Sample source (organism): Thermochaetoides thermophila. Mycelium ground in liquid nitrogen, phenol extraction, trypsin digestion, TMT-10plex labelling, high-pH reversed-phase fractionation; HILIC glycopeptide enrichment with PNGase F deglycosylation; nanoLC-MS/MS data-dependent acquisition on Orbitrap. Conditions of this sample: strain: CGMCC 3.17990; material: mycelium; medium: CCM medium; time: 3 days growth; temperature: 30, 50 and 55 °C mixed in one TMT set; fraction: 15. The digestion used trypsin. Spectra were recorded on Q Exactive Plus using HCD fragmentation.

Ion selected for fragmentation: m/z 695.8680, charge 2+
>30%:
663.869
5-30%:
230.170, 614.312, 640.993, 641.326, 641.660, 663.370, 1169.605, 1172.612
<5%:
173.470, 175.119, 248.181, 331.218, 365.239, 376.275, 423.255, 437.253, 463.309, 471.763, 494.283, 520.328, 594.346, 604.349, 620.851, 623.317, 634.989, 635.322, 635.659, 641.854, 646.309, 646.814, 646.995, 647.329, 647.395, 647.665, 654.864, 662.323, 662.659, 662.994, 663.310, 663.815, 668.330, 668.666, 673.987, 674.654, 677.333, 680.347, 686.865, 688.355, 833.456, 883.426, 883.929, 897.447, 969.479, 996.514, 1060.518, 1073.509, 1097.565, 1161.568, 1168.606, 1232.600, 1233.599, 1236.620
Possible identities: {"(tmt)-TYGETM(ox)SK(tmt)": "good, 90%"}
Mass error: -0.1 ppm; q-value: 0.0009; Neutral mass: 1389.721 Da; Stretches of unproven order: G3-E4, T5-M6
Labelled peaks:
376.28  y1
463.31  y2
897.45  y6
1060.52  y7
331.22  b1
494.28  b2
680.35  b4
647.40  y4-CH4SO
833.46  y6-CH4SO
996.51  y7-CH4SO
663.87  precursor-CH4SO++
686.87  precursor-H2O++
230.17  cleaved tag